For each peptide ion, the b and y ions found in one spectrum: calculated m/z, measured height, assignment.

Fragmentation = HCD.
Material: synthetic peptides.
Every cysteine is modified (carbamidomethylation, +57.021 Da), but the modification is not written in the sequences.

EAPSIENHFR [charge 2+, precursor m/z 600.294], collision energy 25
175.1190|0.013 [y(1)+]
201.0870|0.032 [b(2)+]
298.1397|0.003 [b(3)+]
322.1874|0.023 [y(2)+]
351.6695|0.001 [y(5)++]
385.1718|0.004 [b(4)+]
408.2116|0.012 [y(6)++]
451.7276|0.015 [y(7)++]
459.2463|0.017 [y(3)+]
498.2558|0.005 [b(5)+]
500.2540|1.000 [y(8)++]
535.7725|0.058 [y(9)++]
573.2892|0.034 [y(4)+]
627.2985|0.003 [b(6)+]
702.3318|0.080 [y(5)+]
815.4158|0.029 [y(6)+]
878.4003|0.004 [b(8)+]
902.4479|0.041 [y(7)+]
999.5007|0.077 [y(8)+]
1025.4686|0.003 [b(9)+]
1070.5377|0.001 [y(9)+]

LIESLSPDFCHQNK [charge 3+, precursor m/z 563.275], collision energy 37
147.1128|0.121 [y(1)+]
227.1754|0.550 [b(2)+]
261.1557|0.233 [y(2)+]
263.6403|0.006 [y(4)++]
343.6556|0.018 [y(5)++]
356.2180|0.048 [b(3)+]
389.2143|0.171 [y(3)+]
417.1898|0.161 [y(6)++]
443.2500|0.019 [b(4)+]
474.7032|0.119 [y(7)++]
523.2296|1.000 [y(8)++]
526.2732|0.435 [y(4)+]
566.7457|0.440 [y(9)++]
623.2877|0.013 [y(10)++]
666.8037|0.037 [y(11)++]
686.3039|0.276 [y(5)+]
731.3250|0.017 [y(12)++]
833.3723|0.422 [y(6)+]
948.3992|0.278 [y(7)+]
1045.4520|0.865 [y(8)+]
1132.4840|0.291 [y(9)+]
1245.5681|0.032 [y(10)+]
1332.6001|0.017 [y(11)+]
1461.6427|0.006 [y(12)+]

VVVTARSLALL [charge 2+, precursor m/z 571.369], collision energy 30
132.1019|0.187 [y(1)+]
199.1441|0.738 [b(2)+]
245.1860|0.297 [y(2)+]
298.2125|0.086 [b(3)+]
316.2231|0.023 [y(3)+]
399.2602|0.012 [b(4)+]
413.7609|0.013 [b(8)++]
429.3072|0.010 [y(4)+]
449.2794|0.041 [b(9)++]
472.3004|0.013 [y(9)++]
626.3984|0.025 [b(6)+]
672.4403|0.049 [y(6)+]
713.4304|0.056 [b(7)+]
743.4774|0.130 [y(7)+]
826.5145|0.128 [b(8)+]
844.5251|0.547 [y(8)+]
897.5516|0.565 [b(9)+]
943.5935|1.000 [y(9)+]
1010.6357|0.134 [b(10)+]
1042.6619|0.072 [y(10)+]

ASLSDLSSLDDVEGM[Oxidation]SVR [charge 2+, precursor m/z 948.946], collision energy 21
175.1190|0.242 [y(1)+]
272.1605|0.028 [b(3)+]
274.1874|0.074 [y(2)+]
359.1925|0.110 [b(4)+]
361.2194|0.302 [y(3)+]
474.2195|0.260 [b(5)+]
508.2548|0.061 [y(4)+]
565.2762|0.522 [y(5)+]
587.3035|0.422 [b(6)+]
674.3356|0.286 [b(7)+]
694.3188|0.534 [y(6)+]
761.3676|0.093 [b(8)+]
793.3873|0.177 [y(7)+]
813.3698|0.256 [y(15)++]
869.9118|0.218 [y(16)++]
874.4517|0.172 [b(9)+]
908.4142|0.315 [y(8)+]
989.4786|0.141 [b(10)+]
1023.4412|0.984 [y(9)+]
1104.5055|0.103 [b(11)+]
1136.5253|0.355 [y(10)+]
1203.5740|0.150 [b(12)+]
1223.5573|0.737 [y(11)+]
1310.5892|1.000 [y(12)+]
1332.6166|0.165 [b(13)+]
1423.6733|0.202 [y(13)+]
1536.6733|0.062 [b(15)+]
1538.7003|0.106 [y(14)+]
1625.7323|0.091 [y(15)+]
1722.7738|0.034 [b(17)+]

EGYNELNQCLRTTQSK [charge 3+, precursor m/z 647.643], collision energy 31
147.1128|0.255 [y(1)+]
187.0713|0.119 [b(2)+]
234.1448|0.248 [y(2)+]
350.1347|0.034 [b(3)+]
360.7036|0.031 [y(6)++]
362.2034|0.040 [y(3)+]
417.2456|0.037 [y(7)++]
463.2511|0.065 [y(4)+]
497.2609|0.154 [y(8)++]
561.2902|0.266 [y(9)++]
564.2988|0.055 [y(5)+]
618.3117|1.000 [y(10)++]
674.8537|0.852 [y(11)++]
720.3999|0.119 [y(6)+]
739.3750|0.424 [y(12)++]
796.3965|0.406 [y(13)++]
833.4839|0.071 [y(7)+]
877.9282|0.063 [y(14)++]
897.9074|0.026 [b(15)++]
906.4389|0.133 [y(15)++]
993.5146|0.160 [y(8)+]
1121.5731|0.074 [y(9)+]
1235.6161|0.069 [y(10)+]

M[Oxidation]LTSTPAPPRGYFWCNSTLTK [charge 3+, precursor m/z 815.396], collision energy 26
147.1128|0.023 [y(1)+]
248.1605|0.034 [y(2)+]
261.1267|0.351 [b(2)+]
362.1744|0.167 [b(3)+]
449.2065|0.009 [b(4)+]
550.2542|0.023 [b(5)+]
815.3958|0.351 [y(13)++]
815.3968|0.351 [b(8)+]
823.3978|0.015 [y(7)+]
863.9221|0.238 [y(14)++]
899.4407|0.030 [y(15)++]
947.9670|1.000 [y(16)++]
998.4909|0.191 [y(17)++]
1009.4772|0.013 [y(8)+]
1042.0070|0.405 [y(18)++]
1092.5308|0.572 [y(19)++]
1149.0728|0.051 [y(20)++]
1156.5455|0.010 [y(9)+]

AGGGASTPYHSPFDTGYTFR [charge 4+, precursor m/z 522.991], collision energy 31
129.0659|0.302 [b(2)+]
175.1190|0.214 [y(1)+]
186.0873|0.155 [b(3)+]
212.1212|0.040 [y(3)++]
243.1088|0.362 [b(4)+]
293.6528|0.079 [y(4)++]
314.1459|0.263 [b(5)+]
322.1874|0.270 [y(2)+]
372.6874|0.075 [y(6)++]
423.2350|1.000 [y(3)+]
552.2615|0.071 [y(9)++]
586.2984|0.685 [y(4)+]
595.7775|0.037 [y(10)++]
643.3198|0.920 [y(5)+]
673.2940|0.035 [b(14)++]
673.3062|0.035 [y(19)+++]
744.3675|0.263 [y(6)+]
859.3945|0.173 [y(7)+]
1103.5156|0.089 [y(9)+]
1190.5476|0.039 [y(10)+]

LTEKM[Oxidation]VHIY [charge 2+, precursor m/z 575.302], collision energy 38
182.0812|1.000 [y(1)+]
215.1390|0.258 [b(2)+]
295.1652|0.292 [y(2)+]
428.2233|0.192 [b(7)++]
432.2242|0.351 [y(3)+]
531.2925|0.100 [y(4)+]
718.3804|0.155 [b(6)+]
806.4229|0.106 [y(6)+]
855.4393|0.239 [b(7)+]
935.4655|0.102 [y(7)+]

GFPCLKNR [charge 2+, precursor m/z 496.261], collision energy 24
175.1190|0.009 [y(1)+]
205.0972|0.044 [b(2)+]
289.1619|0.012 [y(2)+]
302.1499|0.002 [b(3)+]
345.6894|0.007 [y(5)++]
394.2158|1.000 [y(6)++]
417.2568|0.017 [y(3)+]
462.1806|0.002 [b(4)+]
467.7500|0.019 [y(7)++]
530.3409|0.028 [y(4)+]
575.2646|0.005 [b(5)+]
690.3716|0.032 [y(5)+]
787.4243|0.205 [y(6)+]
817.4025|0.002 [b(7)+]

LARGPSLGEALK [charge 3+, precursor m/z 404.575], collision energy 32
147.1128|0.584 [y(1)+]
185.1284|0.070 [b(2)+]
199.6292|0.045 [b(4)++]
248.1555|0.020 [b(5)++]
260.1969|0.379 [y(2)+]
291.6715|0.042 [b(6)++]
315.6947|0.011 [y(6)++]
331.2340|0.419 [y(3)+]
341.2296|0.121 [b(3)+]
348.2136|0.009 [b(7)++]
376.7243|0.006 [b(8)++]
398.2510|0.218 [b(4)+]
407.7371|0.005 [y(8)++]
436.2478|0.004 [y(9)++]
460.2766|0.108 [y(4)+]
495.3038|0.011 [b(5)+]
514.2984|0.095 [y(10)++]
517.2980|1.000 [y(5)+]
549.8170|0.651 [y(11)++]
582.3358|0.864 [b(6)+]
630.3821|0.148 [y(6)+]
695.4199|0.044 [b(7)+]
717.4141|0.098 [y(7)+]
752.4413|0.050 [b(8)+]
814.4669|0.006 [y(8)+]
871.4883|0.023 [y(9)+]
881.4839|0.057 [b(9)+]
952.5211|0.090 [b(10)+]

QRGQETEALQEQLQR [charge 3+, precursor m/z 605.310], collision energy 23
175.1190|0.245 [y(1)+]
303.1775|0.277 [y(2)+]
350.6723|0.077 [b(6)++]
401.2143|0.155 [y(6)++]
415.1936|0.400 [b(7)++]
416.2616|0.301 [y(3)+]
450.7121|0.778 [b(8)++]
457.7563|0.162 [y(7)++]
507.2542|0.364 [b(9)++]
544.3202|0.317 [y(4)+]
571.2834|0.348 [b(10)++]
599.2896|0.234 [b(5)+]
635.8047|0.184 [b(11)++]
673.3628|0.821 [y(5)+]
699.8340|0.215 [b(12)++]
700.3373|0.164 [b(6)+]
756.3761|0.156 [b(13)++]
801.4213|1.000 [y(6)+]
820.4053|0.095 [b(14)++]
829.3799|0.250 [b(7)+]
900.4170|0.738 [b(8)+]
914.5054|0.369 [y(7)+]
985.5425|0.123 [y(8)+]
1013.5010|0.262 [b(9)+]

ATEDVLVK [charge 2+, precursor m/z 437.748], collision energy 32
147.1128|0.349 [y(1)+]
173.0921|0.390 [b(2)+]
246.1812|0.453 [y(2)+]
359.2653|0.295 [y(3)+]
402.2291|0.060 [y(7)++]
417.1616|0.021 [b(4)+]
458.3337|0.297 [y(4)+]
516.2300|0.007 [b(5)+]
573.3607|0.592 [y(5)+]
702.4033|1.000 [y(6)+]
803.4509|0.290 [y(7)+]

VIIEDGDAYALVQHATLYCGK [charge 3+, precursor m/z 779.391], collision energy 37
147.1128|0.120 [y(1)+]
204.1343|0.236 [y(2)+]
213.1598|1.000 [b(2)+]
326.2438|0.057 [b(3)+]
364.1649|0.536 [y(3)+]
475.2317|0.055 [y(8)++]
527.2283|0.360 [y(4)+]
588.7952|0.025 [y(10)++]
640.3123|0.144 [y(5)+]
645.3372|0.037 [y(11)++]
680.8557|0.045 [y(12)++]
741.3600|0.272 [y(6)+]
742.3618|0.089 [b(7)+]
762.3874|0.050 [y(13)++]
762.8883|0.021 [b(14)++]
797.9059|0.030 [y(14)++]
798.4069|0.019 [b(15)++]
812.3971|0.305 [y(7)+]
813.3989|0.149 [b(8)+]
855.4194|0.019 [y(15)++]
883.9302|0.025 [y(16)++]
941.4436|0.031 [y(17)++]
949.4560|0.322 [y(8)+]
1005.9649|0.020 [y(18)++]
1047.4993|0.016 [b(10)+]
1062.5070|0.042 [y(19)++]
1077.5146|0.140 [y(9)+]
1160.5834|0.017 [b(11)+]
1176.5830|0.208 [y(10)+]
1289.6671|0.138 [y(11)+]
1360.7042|0.163 [y(12)+]
1523.7675|0.060 [y(13)+]
1524.7693|0.040 [b(14)+]
1594.8046|0.021 [y(14)+]
1595.8064|0.021 [b(15)+]

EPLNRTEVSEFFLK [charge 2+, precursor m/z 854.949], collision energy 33
147.1128|0.963 [y(1)+]
260.1969|1.000 [y(2)+]
407.2653|0.480 [y(3)+]
499.7633|0.036 [y(8)++]
513.7643|0.104 [b(9)++]
554.3337|0.294 [y(4)+]
578.2856|0.268 [b(10)++]
610.3307|0.062 [b(5)+]
651.8199|0.177 [b(11)++]
683.3763|0.090 [y(5)+]
711.3784|0.134 [b(6)+]
725.3541|0.077 [b(12)++]
770.4083|0.132 [y(6)+]
790.4276|0.669 [y(13)++]
840.4210|0.250 [b(7)+]
869.4767|0.075 [y(7)+]
939.4894|0.145 [b(8)+]
998.5193|0.087 [y(8)+]
1026.5215|0.243 [b(9)+]
1099.5670|0.067 [y(9)+]
1155.5641|0.930 [b(10)+]
1302.6324|0.610 [b(11)+]
1449.7009|0.553 [b(12)+]
1562.7849|0.229 [b(13)+]